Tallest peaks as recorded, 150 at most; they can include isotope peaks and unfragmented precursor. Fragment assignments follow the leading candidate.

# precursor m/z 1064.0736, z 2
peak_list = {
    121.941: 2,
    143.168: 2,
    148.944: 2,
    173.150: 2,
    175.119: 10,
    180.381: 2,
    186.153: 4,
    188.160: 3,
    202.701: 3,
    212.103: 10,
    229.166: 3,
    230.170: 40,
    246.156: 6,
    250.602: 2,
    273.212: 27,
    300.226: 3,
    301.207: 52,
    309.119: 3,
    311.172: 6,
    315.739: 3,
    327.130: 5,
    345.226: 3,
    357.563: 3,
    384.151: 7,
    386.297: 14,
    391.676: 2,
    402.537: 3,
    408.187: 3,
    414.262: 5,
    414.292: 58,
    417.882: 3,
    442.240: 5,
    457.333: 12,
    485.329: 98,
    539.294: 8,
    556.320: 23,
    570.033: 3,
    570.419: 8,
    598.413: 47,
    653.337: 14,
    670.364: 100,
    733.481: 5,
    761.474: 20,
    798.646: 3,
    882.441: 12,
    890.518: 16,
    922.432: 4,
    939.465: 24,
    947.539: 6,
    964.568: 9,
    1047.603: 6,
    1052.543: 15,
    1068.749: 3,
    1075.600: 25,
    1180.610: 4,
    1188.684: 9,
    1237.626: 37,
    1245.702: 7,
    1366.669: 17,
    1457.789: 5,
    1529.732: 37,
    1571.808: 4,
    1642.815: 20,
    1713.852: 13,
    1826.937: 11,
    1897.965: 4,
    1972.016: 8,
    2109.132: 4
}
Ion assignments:
- y1, 175.119
- internal NP, 212.103
- cleaved tag, 230.170
- y2, 246.156
- a1, 273.212
- b1, 301.207
- internal PNV, 311.172
- internal PDN, 327.130
- y3, 345.226
- internal GPDN, 384.151
- a2, 386.297
- b2, 414.292
- y4-NH3, 442.240
- a3, 457.333
- b3, 485.329
- y5-NH3, 539.294
- y5, 556.320
- a4, 570.419
- b4, 598.413
- y6-NH3, 653.337
- y6, 670.364
- a5, 733.481
- b5, 761.474
- y8, 882.441
- b6, 890.518
- y9-NH3, 922.432
- y9, 939.465
- b7, 947.539
- a8, 1047.603
- y10, 1052.543
- b8, 1075.600
- y11, 1180.610
- b9, 1188.684
- y12, 1237.626
- b10, 1245.702
- y13, 1366.669
- b12, 1457.789
- y14, 1529.732
- y15, 1642.815
- y16, 1713.852
- y17, 1826.937
Best hit: (tmt)-ALAIYEGQLGPDNPNVAR
Certainty: 99%
PTMs: a TMT 6/10/11-plex tag on the N-terminus
Theoretical neutral mass: 2126.1323 Da
Precursor error: +0.2 ppm
Matched intensity: 90%
Protein: Kinesin light chain (KLC4, A0A8C0NA31)
Precursor neutral mass: 2126.133 Da
Order not shown by the fragments: P11-D12, P14-N15

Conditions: The sample was obtained from Canis lupus familiaris. The protease here was trypsin. MS/MS acquired on Orbitrap Fusion Lumos.